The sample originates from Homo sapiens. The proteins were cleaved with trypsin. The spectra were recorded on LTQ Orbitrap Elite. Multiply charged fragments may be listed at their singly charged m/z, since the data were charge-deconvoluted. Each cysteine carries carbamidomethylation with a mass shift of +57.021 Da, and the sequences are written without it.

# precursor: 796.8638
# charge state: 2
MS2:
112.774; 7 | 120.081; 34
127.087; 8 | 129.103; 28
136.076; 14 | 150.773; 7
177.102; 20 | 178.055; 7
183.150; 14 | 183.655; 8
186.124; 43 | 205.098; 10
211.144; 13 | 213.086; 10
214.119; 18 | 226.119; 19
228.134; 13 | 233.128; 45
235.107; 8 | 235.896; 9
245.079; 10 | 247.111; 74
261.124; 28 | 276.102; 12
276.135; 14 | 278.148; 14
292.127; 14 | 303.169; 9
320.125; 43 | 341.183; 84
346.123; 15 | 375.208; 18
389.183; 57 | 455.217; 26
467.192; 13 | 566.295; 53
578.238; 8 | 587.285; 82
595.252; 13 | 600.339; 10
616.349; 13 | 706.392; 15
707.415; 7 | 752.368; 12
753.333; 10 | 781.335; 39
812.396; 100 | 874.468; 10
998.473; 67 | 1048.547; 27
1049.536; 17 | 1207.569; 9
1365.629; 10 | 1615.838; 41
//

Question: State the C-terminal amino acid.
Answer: M, that is, methionine.

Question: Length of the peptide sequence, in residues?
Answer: Length: 13 residues.

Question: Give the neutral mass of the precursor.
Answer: Take the m/z, subtract 1.00728, multiply what remains by 2, and you get 1591.713 Da.

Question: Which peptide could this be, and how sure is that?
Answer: GFDFQWPQPDKPM
Conf.: confident

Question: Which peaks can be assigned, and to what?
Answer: 812.396 -> y7+ | 341.183 -> int PDK | 587.285 -> y5+ | 247.111 -> y2+ | 998.473 -> y8+ | 566.295 -> int PQPDK | 320.125 -> b3+ | 781.335 -> b6+ | 120.081 -> imm F | 177.102 -> a2+ | 226.119 -> int PQ | 375.208 -> y3+ | 276.135 -> int FQ | 292.127 -> a3+ | 467.192 -> b4+ | 595.252 -> b5+ | 205.098 -> b2+ | 213.086 -> int PD | 753.333 -> a6+

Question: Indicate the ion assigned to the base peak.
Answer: You are looking at y7+ at m/z 812.396, which corresponds to the last 7 residues (PQPDKPM), charge 1+.